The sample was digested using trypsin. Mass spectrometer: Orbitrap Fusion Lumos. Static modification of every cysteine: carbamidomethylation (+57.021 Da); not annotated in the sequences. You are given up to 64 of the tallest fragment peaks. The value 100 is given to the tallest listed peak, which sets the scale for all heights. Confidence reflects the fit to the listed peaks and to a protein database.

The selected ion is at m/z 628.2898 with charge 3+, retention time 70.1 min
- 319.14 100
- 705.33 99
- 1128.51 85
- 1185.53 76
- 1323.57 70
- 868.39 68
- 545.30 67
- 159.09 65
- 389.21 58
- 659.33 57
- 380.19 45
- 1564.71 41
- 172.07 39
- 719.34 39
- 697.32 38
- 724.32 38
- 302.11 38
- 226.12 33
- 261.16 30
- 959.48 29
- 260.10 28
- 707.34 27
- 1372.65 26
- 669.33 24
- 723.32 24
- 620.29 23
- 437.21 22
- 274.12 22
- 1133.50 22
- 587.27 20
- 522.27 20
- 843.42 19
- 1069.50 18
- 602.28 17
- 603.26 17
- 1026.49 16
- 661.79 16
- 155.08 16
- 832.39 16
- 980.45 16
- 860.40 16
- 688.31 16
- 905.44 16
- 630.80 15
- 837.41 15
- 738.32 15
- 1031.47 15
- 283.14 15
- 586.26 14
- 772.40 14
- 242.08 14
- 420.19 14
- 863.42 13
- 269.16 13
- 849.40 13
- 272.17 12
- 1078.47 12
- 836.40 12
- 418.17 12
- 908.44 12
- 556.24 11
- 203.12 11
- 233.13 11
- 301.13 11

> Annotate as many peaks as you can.
261.16  y2 +NK
389.21  y4 +GA
545.30  y6 +GV
705.33  y7 +C
868.39  y8 +Y
1031.47  y9 +Y
1128.51  y10 +P
1185.53  y11 +G
1564.71  y15
172.07  b2 +NG
319.14  b3 +F
688.31  y7-NH3
556.24  y10-NH3++
301.13  b3-H2O
302.11  b3-NH3
738.32  b8-NH3
226.12  PQ internal
283.14  GPQ internal
380.19  PGPQ internal
437.21  PGPQG internal

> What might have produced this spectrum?
NGFPGPQGPYYCGVGANK
Confidence in the match: confident, 99%